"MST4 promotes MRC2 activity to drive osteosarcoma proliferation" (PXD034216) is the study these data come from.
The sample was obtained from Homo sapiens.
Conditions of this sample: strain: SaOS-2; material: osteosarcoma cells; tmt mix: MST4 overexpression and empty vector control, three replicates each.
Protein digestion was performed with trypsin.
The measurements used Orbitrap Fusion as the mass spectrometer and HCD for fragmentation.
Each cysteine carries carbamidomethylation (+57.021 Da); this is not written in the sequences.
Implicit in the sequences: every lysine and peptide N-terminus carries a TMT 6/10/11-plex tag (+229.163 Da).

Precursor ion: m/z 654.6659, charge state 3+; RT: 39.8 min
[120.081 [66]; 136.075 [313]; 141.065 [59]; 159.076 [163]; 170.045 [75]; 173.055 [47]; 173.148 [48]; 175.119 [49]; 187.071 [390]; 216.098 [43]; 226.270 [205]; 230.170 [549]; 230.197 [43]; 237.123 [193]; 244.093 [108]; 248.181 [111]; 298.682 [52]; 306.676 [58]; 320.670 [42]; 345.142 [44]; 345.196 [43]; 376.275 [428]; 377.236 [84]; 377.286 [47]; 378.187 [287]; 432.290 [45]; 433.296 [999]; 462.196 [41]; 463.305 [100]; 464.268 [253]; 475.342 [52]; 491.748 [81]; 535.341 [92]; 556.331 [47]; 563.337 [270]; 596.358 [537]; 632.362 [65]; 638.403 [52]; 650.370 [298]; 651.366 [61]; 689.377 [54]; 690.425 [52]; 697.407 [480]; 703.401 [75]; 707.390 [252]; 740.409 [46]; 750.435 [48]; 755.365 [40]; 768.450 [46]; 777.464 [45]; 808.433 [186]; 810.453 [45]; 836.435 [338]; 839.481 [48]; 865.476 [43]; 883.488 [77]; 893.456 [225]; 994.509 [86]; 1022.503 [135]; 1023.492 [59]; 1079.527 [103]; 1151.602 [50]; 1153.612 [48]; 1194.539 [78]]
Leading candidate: FSVSGEGEGDATYGK (confident)
Modified residues: only the fixed ones
Calculated mass: 1960.9784 Da
Explained intensity: 74%
Protein match: Green fluorescent protein (GFP, P42212)
Protein positions: 27-41
Measured neutral mass: 1960.976 Da
Order not shown by the fragments: none
Assigned peaks:
120.081	Imm-F
136.075	Imm-Y
159.076	int(GE-CO)
173.055	int(GD)
187.071	int(GE)
230.170	tag ion
244.093	int(GEG)
298.682	y(3) 2+
345.142	int(GDAT)
376.275	y(1)
377.236	b(1)
433.296	y(2)
464.268	b(2)
535.341	a(3)
563.337	b(3)
596.358	y(3)
632.362	b(4)-H2O
650.370	b(4)
689.377	b(5)-H2O
697.407	y(4)
707.390	b(5)
750.435	y(5)-H2O
768.450	y(5)
808.433	a(6)
836.435	b(6)
893.456	b(7)
994.509	a(8)
1022.503	b(8)
1079.527	b(9)
1194.539	b(10)